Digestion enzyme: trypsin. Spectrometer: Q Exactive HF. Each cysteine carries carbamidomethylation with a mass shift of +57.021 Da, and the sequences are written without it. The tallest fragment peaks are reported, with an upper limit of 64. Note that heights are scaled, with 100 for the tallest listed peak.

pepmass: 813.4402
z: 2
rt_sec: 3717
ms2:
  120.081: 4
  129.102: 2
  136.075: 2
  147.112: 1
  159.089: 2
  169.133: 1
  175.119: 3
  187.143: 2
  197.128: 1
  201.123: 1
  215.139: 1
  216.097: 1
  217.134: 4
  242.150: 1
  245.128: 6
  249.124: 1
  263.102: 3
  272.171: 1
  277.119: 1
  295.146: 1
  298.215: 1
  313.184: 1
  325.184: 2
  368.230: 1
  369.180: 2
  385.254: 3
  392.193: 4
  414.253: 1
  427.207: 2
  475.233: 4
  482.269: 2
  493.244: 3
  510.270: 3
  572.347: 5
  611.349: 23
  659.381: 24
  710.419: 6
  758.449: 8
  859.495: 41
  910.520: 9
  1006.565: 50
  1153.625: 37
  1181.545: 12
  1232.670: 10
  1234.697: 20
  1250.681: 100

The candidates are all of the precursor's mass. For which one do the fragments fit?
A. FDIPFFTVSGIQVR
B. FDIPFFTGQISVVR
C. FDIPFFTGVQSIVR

(A)

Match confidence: firm
Explained peaks:
y11: 1250.681
y9: 1006.565
y8: 859.495
y10: 1153.625
y6: 659.381
y11-H2O: 1232.670
y7: 758.449
int. PF: 245.128
y5: 572.347
int. PF-CO: 217.134
imm F: 120.081
int. PFF: 392.193
b2: 263.102
int. PFFT: 493.244
y1: 175.119
int. TV: 201.123
int. FF: 295.146
int. IQ: 242.150
int. FT: 249.124